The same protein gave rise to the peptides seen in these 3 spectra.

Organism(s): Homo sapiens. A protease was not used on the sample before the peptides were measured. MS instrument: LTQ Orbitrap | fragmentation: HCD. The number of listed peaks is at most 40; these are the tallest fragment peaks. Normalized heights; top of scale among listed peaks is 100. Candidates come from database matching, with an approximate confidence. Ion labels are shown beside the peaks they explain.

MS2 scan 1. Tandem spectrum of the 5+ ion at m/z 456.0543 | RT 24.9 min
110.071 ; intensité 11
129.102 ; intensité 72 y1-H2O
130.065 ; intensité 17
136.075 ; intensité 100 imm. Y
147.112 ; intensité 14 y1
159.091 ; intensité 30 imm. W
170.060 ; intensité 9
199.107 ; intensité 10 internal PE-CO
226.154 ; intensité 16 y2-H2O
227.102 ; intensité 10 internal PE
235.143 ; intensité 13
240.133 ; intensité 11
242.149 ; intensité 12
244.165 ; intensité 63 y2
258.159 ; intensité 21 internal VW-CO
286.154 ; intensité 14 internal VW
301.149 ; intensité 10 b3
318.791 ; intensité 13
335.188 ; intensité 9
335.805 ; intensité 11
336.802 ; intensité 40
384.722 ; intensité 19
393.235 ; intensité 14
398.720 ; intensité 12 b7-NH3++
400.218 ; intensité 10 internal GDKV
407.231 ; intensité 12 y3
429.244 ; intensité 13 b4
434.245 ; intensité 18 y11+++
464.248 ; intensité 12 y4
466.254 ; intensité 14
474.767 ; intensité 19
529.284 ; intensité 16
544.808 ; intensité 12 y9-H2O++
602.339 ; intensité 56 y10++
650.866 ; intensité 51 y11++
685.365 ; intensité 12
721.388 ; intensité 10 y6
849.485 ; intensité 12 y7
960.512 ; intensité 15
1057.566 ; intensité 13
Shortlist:
  KGDKVWVYPPEKKEKGYPK [very strong]

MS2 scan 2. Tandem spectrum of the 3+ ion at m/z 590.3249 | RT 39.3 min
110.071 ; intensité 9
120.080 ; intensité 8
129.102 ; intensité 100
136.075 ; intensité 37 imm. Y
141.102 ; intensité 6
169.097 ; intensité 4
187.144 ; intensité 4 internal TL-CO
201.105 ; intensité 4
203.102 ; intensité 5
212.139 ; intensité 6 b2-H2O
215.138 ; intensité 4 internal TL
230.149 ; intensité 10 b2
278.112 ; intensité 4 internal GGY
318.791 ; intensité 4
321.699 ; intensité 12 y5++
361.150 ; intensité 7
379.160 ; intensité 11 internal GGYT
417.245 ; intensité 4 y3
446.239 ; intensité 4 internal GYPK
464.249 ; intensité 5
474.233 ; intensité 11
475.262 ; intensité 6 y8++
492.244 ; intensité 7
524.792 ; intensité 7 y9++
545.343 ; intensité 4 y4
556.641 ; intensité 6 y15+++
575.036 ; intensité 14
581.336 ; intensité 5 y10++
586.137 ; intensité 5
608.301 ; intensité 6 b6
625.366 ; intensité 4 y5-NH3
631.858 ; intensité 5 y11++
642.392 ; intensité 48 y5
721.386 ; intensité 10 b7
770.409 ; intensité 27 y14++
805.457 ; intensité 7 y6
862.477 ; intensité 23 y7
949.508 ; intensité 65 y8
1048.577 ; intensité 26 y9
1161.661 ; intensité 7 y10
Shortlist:
  TKGGYTLVSGYPKRLE [very strong]

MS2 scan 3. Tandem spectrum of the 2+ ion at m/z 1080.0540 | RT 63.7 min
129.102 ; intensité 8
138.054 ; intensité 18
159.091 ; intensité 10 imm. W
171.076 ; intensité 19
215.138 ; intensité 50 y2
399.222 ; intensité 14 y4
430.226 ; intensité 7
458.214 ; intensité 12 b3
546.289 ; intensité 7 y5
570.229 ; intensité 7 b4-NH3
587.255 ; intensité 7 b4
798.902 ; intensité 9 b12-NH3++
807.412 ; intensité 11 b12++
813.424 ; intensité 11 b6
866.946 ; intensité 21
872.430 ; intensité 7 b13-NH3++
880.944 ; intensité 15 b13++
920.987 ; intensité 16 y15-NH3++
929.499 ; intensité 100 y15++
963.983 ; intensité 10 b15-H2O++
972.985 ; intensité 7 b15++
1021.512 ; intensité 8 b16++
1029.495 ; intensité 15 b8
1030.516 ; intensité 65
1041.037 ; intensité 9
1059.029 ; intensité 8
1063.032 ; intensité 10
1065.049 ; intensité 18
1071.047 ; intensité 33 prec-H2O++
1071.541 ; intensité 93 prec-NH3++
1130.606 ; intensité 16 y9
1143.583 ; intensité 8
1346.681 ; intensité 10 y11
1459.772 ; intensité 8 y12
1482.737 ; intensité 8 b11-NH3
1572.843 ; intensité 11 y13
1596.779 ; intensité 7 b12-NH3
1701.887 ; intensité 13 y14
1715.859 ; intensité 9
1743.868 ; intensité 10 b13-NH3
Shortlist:
  WDRELISERWKNFPSPV [very strong]

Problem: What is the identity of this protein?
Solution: Hemopexin (HPX, P02790).

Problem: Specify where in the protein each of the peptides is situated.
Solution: WDRELISERWKNFPSPV (81-97), KGDKVWVYPPEKKEKGYPK (112-130), TKGGYTLVSGYPKRLE (331-346).

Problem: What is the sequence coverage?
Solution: Coverage: 52 of 462 residues, 11%.